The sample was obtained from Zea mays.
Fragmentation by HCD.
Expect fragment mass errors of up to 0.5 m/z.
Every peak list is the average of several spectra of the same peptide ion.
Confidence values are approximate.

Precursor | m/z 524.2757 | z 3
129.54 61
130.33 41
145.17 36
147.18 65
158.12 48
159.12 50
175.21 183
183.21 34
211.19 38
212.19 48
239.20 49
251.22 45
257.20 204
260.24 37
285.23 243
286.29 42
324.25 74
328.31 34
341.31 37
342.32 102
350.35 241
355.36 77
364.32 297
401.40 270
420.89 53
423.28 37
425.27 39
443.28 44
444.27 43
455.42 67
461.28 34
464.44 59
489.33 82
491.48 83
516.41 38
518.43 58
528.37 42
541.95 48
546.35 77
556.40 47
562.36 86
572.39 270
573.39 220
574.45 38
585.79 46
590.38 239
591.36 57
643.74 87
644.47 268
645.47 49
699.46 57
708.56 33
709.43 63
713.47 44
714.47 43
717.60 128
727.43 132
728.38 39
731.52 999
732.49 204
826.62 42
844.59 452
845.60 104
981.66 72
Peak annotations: {"175.21": "y1", "401.40": "y3", "516.41": "y4", "573.39": "y5", "644.47": "y6", "731.52": "y7", "844.59": "y8", "981.66": "y9", "491.48": "y9^2+", "541.95": "y10^2+", "643.74": "y12^2+", "717.60": "y13^2+", "285.23": "b2", "342.32": "b3", "489.33": "b4", "590.38": "b5", "727.43": "b6", "364.32": "b6^2+", "420.89": "b7^2+", "464.44": "b8^2+", "528.37": "b10^2+", "556.40": "y5-17", "713.47": "y7-18", "826.62": "y8-18", "324.25": "b3-18", "572.39": "b5-18", "709.43": "b6-18", "257.20": "a2", "562.36": "a5", "574.45": "y5 M+1", "591.36": "b5 M+1", "645.47": "y6 M+1", "728.38": "b6 M+1", "732.49": "y7 M+1", "845.60": "y8 M+1"}
Match: HFGFTHLSAGDLLR, probability 0.99
PTMs: none
Molecular formula: C72H107N21O19
Calculated monoisotopic mass: 1569.8052 Da
Intensity explained: 78%